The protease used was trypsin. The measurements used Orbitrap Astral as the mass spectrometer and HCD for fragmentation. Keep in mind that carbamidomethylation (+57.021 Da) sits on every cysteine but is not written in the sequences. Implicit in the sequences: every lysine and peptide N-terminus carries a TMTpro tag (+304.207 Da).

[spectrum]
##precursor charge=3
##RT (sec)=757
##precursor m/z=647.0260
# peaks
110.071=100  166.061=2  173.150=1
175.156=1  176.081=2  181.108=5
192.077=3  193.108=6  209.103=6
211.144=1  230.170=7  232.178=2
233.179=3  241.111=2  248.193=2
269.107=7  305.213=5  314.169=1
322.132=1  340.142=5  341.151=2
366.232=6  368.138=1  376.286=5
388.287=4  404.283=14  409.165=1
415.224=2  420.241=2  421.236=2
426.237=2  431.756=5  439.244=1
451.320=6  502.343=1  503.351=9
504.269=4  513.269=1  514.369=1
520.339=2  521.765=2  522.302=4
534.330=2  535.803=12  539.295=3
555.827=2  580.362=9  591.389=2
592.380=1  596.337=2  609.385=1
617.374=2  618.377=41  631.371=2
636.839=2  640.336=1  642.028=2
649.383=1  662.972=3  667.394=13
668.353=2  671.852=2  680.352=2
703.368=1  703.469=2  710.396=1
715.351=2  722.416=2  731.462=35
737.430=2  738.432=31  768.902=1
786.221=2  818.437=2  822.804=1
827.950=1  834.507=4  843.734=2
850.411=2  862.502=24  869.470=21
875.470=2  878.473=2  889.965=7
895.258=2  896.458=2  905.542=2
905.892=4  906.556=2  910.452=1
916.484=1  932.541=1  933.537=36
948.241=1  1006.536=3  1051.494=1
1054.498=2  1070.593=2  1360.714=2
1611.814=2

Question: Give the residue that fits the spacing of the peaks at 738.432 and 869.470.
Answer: Difference 131.038, in line with methionine (M) (residue mass 131.040).

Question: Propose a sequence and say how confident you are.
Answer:
  VVDLMAHMASKE: 99%

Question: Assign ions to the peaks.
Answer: [(580.362, "y2"), (667.394, "y3"), (738.432, "y4"), (869.470, "y5"), (1006.536, "y6"), (404.283, "b1"), (503.351, "b2"), (618.377, "b3"), (731.462, "b4"), (862.502, "b5"), (933.537, "b6"), (1070.593, "b7"), (535.803, "b7++"), (636.839, "b9++"), (680.352, "b10++"), (649.383, "y3-H2O"), (426.237, "y5-H2O++"), (376.286, "a1"), (703.469, "a4"), (834.507, "a5"), (905.542, "a6"), (181.108, "AH-CO internal"), (209.103, "AH internal"), (241.111, "HM-CO internal"), (269.107, "HM internal"), (340.142, "MAH internal"), (520.339, "SK internal"), (722.416, "MASK internal"), (110.071, "imm. H"), (305.213, "cleaved tag")]

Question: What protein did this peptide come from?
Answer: Glyceraldehyde-3-phosphate dehydrogenase (GAPDH, P04406), residues 324 to 335.